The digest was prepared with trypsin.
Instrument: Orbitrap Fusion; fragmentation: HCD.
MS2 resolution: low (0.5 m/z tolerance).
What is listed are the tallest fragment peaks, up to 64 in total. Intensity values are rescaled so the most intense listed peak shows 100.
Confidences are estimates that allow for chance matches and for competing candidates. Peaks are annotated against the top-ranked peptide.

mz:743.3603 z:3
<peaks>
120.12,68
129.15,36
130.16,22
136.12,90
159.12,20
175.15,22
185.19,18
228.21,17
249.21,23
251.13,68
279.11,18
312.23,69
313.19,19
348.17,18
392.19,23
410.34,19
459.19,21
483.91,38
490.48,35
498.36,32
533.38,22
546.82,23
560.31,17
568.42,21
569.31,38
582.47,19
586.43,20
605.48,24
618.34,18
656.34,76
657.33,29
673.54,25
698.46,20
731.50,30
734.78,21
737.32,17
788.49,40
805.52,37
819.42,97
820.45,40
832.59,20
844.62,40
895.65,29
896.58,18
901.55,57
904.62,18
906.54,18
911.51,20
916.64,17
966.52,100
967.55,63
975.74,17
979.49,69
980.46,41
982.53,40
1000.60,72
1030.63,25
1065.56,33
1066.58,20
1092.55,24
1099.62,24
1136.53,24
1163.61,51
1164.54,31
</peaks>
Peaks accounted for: immonium F (120.12); immonium Y (136.12); y1+ (175.15); y2+ (312.23); y8++ (483.91); b8++ (490.48); y4+ (498.36); y9++ (533.38); b9++ (546.82); y5+ (569.31); b10++ (582.47); y6+ (656.34); y6+ 13C (657.33); y7+ (819.42); y7+ 13C (820.45); y16-H2O++ (895.65); b16++ (901.55); y16++ (904.62); y8+ (966.52); y8+ 13C (967.55); b8+ (979.49); b8+ 13C (980.46); y9+ (1065.56); y9+ 13C (1066.58); b9+ (1092.55); y10+ (1136.53); b10+ (1163.61); b10+ 13C (1164.54)
Ranking:
  KYELSDNELAVFYSAADHR, 99%
Calculated monoisotopic mass: 2227.0546 Da | Precursor mass error: +2.0 ppm | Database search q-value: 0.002 | Neutral mass: 2227.059 Da | Order not fixed by the main ion series: K1-E3, L4-E8